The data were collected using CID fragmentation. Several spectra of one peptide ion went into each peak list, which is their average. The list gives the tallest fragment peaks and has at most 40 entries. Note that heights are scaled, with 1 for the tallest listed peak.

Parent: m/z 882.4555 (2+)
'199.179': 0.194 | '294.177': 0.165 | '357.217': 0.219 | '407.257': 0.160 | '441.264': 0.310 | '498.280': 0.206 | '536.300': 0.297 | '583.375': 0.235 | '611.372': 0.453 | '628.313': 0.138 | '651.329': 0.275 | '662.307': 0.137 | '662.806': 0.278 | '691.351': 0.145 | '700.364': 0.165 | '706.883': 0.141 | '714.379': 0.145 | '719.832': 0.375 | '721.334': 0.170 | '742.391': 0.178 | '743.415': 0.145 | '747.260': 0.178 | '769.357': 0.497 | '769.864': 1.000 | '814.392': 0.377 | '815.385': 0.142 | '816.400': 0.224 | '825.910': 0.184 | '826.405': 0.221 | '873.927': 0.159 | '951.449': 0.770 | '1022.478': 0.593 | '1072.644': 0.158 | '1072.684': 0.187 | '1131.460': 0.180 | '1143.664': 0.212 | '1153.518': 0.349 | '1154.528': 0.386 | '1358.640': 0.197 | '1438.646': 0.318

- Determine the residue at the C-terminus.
  K (lysine).

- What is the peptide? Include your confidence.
  LIVDGIMAHYDEIFK (99%)

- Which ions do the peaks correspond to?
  {"199.179": "a2", "294.177": "y2", "407.257": "y3", "441.264": "b4", "498.280": "b5", "536.300": "y4", "583.375": "a6", "611.372": "b6", "651.329": "y5", "662.307": "y11²⁺", "719.832": "y12²⁺", "742.391": "b7", "769.357": "y13²⁺", "814.392": "y6", "815.385": "y6+i", "825.910": "y14²⁺", "826.405": "y14²⁺+i", "873.927": "prec-NH3²⁺", "951.449": "y7", "1022.478": "y8", "1153.518": "y9", "1154.528": "y9+i", "1438.646": "y12"}

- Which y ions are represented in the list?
  y2, y3, y4, y5, y6, y7, y8, y9, y11, y12, y13 and y14.

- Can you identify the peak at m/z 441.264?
  The signal at m/z 441.264 is annotated b4: the first 4 residues (LIVD), charge 1+.